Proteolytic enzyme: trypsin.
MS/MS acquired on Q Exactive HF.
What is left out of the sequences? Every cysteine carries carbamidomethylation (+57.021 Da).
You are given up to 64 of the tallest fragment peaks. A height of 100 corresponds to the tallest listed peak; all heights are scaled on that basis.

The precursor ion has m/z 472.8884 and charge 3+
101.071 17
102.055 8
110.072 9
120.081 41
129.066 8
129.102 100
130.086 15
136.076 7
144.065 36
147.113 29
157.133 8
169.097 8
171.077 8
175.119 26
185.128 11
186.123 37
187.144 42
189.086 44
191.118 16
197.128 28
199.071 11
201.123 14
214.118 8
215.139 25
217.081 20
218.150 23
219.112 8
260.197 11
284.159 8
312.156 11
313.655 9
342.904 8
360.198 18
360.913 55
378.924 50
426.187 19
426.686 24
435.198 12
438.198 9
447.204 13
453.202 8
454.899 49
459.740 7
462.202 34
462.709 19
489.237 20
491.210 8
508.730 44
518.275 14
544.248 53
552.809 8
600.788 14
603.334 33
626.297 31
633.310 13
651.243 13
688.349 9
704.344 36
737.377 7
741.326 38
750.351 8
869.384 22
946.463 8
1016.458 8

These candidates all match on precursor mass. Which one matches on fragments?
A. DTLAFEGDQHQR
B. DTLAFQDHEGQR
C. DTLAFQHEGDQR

B fits best. Ion matches (b and y): 8 for A, 13 for B and 9 for C.

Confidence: 0.99
Annotation: 175.119 [y(1)], 360.198 [y(3)], 489.237 [y(4)], 626.297 [y(5)], 313.655 [y(5)(2+)], 741.326 [y(6)], 869.384 [y(7)], 435.198 [y(7)(2+)], 1016.458 [y(8)], 508.730 [y(8)(2+)], 544.248 [y(9)(2+)], 600.788 [y(10)(2+)], 217.081 [b(2)], 426.187 [y(7)-18(2+)], 426.686 [y(7)-17(2+)], 199.071 [b(2)-18], 312.156 [b(3)-18], 189.086 [a(2)], 101.071 [imm. Q], 102.055 [imm. E], 110.072 [imm. H], 120.081 [imm. F]